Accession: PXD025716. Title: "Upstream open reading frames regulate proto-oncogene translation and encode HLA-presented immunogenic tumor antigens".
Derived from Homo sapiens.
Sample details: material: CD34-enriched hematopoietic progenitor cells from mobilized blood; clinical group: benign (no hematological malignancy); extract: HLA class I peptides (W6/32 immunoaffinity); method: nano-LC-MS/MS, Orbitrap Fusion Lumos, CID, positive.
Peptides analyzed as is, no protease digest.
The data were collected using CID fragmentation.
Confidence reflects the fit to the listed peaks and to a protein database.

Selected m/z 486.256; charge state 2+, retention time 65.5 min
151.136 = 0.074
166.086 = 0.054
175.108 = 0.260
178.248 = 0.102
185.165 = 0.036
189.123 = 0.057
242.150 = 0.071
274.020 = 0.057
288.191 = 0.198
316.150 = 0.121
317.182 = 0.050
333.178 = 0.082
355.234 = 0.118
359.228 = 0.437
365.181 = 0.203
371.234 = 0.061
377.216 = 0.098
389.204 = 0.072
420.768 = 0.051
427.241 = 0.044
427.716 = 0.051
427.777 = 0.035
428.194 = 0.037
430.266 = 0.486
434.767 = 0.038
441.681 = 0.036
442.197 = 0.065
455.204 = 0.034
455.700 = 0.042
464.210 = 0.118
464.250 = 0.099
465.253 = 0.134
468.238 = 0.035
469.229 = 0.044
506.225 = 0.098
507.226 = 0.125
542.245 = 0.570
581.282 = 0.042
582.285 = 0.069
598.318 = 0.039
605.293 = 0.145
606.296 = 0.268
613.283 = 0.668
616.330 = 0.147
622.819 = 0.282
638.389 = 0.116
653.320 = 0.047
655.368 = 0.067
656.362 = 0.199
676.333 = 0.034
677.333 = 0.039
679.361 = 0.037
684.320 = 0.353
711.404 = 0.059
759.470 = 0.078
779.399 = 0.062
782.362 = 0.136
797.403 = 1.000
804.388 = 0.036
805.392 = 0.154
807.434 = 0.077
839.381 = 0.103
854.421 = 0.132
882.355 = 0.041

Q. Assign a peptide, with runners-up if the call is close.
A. SLDPEAAIGV - high

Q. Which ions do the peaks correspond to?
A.
b8+	797.40
b6+	613.28
b5+	542.25
y5+	430.27
y4+	359.23
b7+	684.32
y2+	175.11
y7+	656.36
y3+	288.19
b9+	854.42
b3+	316.15
internal AIG	242.15
b8-H2O+	779.40